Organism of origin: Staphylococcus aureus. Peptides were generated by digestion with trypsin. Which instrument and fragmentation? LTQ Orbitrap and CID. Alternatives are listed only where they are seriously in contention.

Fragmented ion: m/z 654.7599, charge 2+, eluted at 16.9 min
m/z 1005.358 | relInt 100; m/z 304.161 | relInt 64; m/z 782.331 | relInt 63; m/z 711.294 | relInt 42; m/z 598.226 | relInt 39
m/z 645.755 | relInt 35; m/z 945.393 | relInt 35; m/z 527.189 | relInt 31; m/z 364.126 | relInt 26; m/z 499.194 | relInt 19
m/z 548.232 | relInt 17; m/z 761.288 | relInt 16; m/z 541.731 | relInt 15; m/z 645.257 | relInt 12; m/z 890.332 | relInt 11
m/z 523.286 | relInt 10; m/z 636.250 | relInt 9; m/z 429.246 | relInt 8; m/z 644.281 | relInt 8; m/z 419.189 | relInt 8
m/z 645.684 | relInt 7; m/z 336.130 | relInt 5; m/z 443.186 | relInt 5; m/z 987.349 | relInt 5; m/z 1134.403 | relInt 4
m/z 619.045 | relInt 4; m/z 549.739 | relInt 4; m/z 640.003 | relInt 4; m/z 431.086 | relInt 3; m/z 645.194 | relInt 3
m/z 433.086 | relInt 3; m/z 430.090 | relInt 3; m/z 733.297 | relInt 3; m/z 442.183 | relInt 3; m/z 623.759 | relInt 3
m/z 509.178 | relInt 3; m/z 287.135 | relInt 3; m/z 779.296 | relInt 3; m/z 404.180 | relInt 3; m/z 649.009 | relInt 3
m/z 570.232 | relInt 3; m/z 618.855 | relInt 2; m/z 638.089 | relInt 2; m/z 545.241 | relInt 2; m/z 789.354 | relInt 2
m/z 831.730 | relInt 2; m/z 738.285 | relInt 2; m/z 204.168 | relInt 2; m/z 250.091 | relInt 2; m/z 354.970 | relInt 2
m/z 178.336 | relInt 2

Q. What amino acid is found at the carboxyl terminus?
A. Arginine, R.

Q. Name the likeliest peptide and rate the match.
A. {"[-17.0265]-QDHYAYEDER": 0.99}

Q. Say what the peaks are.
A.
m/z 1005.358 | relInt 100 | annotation b_8; m/z 304.161 | relInt 64 | annotation y_2; m/z 782.331 | relInt 63 | annotation y_6; m/z 711.294 | relInt 42 | annotation y_5; m/z 598.226 | relInt 39 | annotation b_5
m/z 645.755 | relInt 35 | annotation p-H2O^2+; m/z 945.393 | relInt 35 | annotation y_7; m/z 527.189 | relInt 31 | annotation b_4; m/z 364.126 | relInt 26 | annotation b_3; m/z 499.194 | relInt 19 | annotation a_4
m/z 548.232 | relInt 17 | annotation y_4; m/z 761.288 | relInt 16 | annotation b_6; m/z 541.731 | relInt 15 | annotation y_8^2+; m/z 645.257 | relInt 12 | annotation none; m/z 890.332 | relInt 11 | annotation b_7
m/z 523.286 | relInt 10 | annotation none; m/z 636.250 | relInt 9 | annotation none; m/z 429.246 | relInt 8 | annotation none; m/z 644.281 | relInt 8 | annotation none; m/z 419.189 | relInt 8 | annotation y_3
m/z 645.684 | relInt 7 | annotation none; m/z 336.130 | relInt 5 | annotation a_3; m/z 443.186 | relInt 5 | annotation none; m/z 987.349 | relInt 5 | annotation b_8-H2O; m/z 1134.403 | relInt 4 | annotation b_9
m/z 619.045 | relInt 4 | annotation none; m/z 549.739 | relInt 4 | annotation none; m/z 640.003 | relInt 4 | annotation none; m/z 431.086 | relInt 3 | annotation none; m/z 645.194 | relInt 3 | annotation none
m/z 433.086 | relInt 3 | annotation none; m/z 430.090 | relInt 3 | annotation none; m/z 733.297 | relInt 3 | annotation a_6; m/z 442.183 | relInt 3 | annotation none; m/z 623.759 | relInt 3 | annotation none
m/z 509.178 | relInt 3 | annotation b_4-H2O; m/z 287.135 | relInt 3 | annotation y_2-NH3; m/z 779.296 | relInt 3 | annotation none; m/z 404.180 | relInt 3 | annotation none; m/z 649.009 | relInt 3 | annotation none
m/z 570.232 | relInt 3 | annotation a_5; m/z 618.855 | relInt 2 | annotation none; m/z 638.089 | relInt 2 | annotation none; m/z 545.241 | relInt 2 | annotation none; m/z 789.354 | relInt 2 | annotation none
m/z 831.730 | relInt 2 | annotation none; m/z 738.285 | relInt 2 | annotation none; m/z 204.168 | relInt 2 | annotation none; m/z 250.091 | relInt 2 | annotation none; m/z 354.970 | relInt 2 | annotation none
m/z 178.336 | relInt 2 | annotation none

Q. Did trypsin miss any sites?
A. The peptide contains none.

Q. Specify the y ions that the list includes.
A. y2, y3, y4, y5, y6, y7 and y8.

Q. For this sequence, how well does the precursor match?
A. The deviation from the calculated m/z of 654.7600 is -0.2 ppm.

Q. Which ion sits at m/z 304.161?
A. That peak, m/z 304.161, is y_2: the last 2 residues (ER), charge 1+.